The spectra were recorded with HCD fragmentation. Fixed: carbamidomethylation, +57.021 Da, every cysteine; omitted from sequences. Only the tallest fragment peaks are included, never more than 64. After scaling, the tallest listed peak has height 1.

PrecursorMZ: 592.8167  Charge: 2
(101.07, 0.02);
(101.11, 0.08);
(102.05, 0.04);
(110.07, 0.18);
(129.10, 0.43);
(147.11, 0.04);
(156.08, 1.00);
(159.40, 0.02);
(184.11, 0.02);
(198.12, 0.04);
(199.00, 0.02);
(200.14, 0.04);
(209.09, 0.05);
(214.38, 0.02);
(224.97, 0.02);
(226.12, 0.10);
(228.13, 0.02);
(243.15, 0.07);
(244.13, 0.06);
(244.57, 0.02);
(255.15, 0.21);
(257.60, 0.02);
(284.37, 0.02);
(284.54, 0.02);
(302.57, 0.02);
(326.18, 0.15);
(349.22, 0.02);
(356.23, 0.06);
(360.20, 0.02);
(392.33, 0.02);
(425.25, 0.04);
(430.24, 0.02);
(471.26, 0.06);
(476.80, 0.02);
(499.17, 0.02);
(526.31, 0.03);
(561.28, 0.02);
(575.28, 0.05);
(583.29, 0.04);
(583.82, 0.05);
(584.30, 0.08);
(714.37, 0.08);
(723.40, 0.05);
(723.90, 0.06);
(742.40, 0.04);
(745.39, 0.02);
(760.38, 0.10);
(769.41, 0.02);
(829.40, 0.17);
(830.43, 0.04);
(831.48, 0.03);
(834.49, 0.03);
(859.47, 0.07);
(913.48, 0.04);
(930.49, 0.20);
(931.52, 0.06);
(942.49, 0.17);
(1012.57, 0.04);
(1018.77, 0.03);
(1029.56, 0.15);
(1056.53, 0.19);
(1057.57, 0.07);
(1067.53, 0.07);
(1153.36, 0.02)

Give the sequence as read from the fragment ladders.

The neutral mass calculated from the precursor m/z 592.8167 and charge 2+ is 1183.619 Da.

The y series goes from the C-terminus, and its starting value is water plus a proton (19.018):
y1 156.08: +137.06 = H
y2 255.15: +99.07 = V
y3 326.18: +71.03 = A
y4 425.25: +99.07 = V
y5 526.31: +101.06 = T
y7 714.37: +188.06 = a gap, perhaps G + M, or S + T
y8 829.40: +115.03 = D
y9 942.49: +113.09 = L/I
y10 1056.53: +114.04 = N
Subtracting the last y ion from MH+: 128.10 = K

b-ion ladder, read starting at the N-terminus, from a single proton (1.007):
b2 243.15: +242.14 = a gap, perhaps E + L/I, or K + N
b3 356.23: +113.08 = L/I
b4 471.26: +115.03 = D
b? 760.38: +289.12 = a stretch of undetermined residues
b? 930.49: +170.11 = a gap, perhaps A + V, or G + L/I
b? 1029.56: +99.07 = V
Last b ion to MH+ minus water: 137.06 = H

Result: KNLD[188.06 Da]TVAVH, incomplete where a mass is shown. L is written for L/I.

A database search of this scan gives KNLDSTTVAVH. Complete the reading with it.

Gap 188.06 -> ST (188.080)
Calculated mass 1183.620 Da; observed 1183.619 Da.

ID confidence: 0.99
Ions assigned:
ion	m/z
a1	101.11
imm. H	110.07
y1	156.08
int NL-CO	200.14
b2-NH3	226.12
int NL	228.13
b2	243.15
y2	255.15
y3	326.18
b3	356.23
y4	425.25
b8++	430.24
b4	471.26
y5	526.31
p-H2O++	583.82
p-NH3++	584.30
y7	714.37
b7	760.38
y8	829.40
b9	930.49
y9	942.49
b10	1029.56
y10	1056.53